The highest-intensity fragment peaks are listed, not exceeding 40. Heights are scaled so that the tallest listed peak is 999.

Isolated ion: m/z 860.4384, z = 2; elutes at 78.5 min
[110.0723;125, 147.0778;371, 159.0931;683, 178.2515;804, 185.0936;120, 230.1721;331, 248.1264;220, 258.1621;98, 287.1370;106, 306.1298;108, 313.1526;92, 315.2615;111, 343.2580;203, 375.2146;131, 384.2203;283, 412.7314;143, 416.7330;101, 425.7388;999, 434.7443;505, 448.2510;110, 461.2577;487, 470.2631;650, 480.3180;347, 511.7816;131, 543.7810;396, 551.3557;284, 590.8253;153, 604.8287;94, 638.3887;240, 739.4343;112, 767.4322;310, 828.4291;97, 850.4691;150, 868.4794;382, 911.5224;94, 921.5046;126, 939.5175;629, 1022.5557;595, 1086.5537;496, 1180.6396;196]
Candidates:
#1 [TMT6plex]-LHASETAM[Oxidation]WVTTQ: 99%
Mods: a TMT 6/10/11-plex tag on the N-terminus and oxidation on M8 | Chemical formula: C72[13C]4H119N18[15N]O24S | Calculated mass: 1718.8501 Da | Precursor error: +7.1 ppm | Bonds covered: 10 of 12 | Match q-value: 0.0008 | From protein: Acyl-CoA dehydrogenase domain protein (Dhaf_2863, B8FXG7) | Species: Desulfitobacterium hafniense
Peak annotations: 110.0723 imm(H), 147.0778 y1, 159.0931 imm(W), 230.1721 tag ion, 248.1264 y2, 315.2615 a1, 343.2580 b1, 425.7388 b6-18^2, 434.7443 b6^2, 461.2577 b7-18^2, 470.2631 b7^2, 480.3180 b2, 543.7810 b8^2, 551.3557 b3, 638.3887 b4, 739.4343 a5, 767.4322 b5, 850.4691 b6-18, 868.4794 b6, 911.5224 a7, 921.5046 b7-18, 939.5175 b7, 1022.5557 b8-64, 1086.5537 b8

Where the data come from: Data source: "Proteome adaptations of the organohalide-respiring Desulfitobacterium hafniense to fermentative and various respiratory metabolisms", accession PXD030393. The sample originates from Desulfitobacterium hafniense DCB-2. Sample details: strain: DCB-2; material: cells; extract: OFF-Gel peptide fraction; fraction: 04. Digestion: trypsin. Instrument used: Orbitrap Fusion Lumos. Fragmentation used: HCD.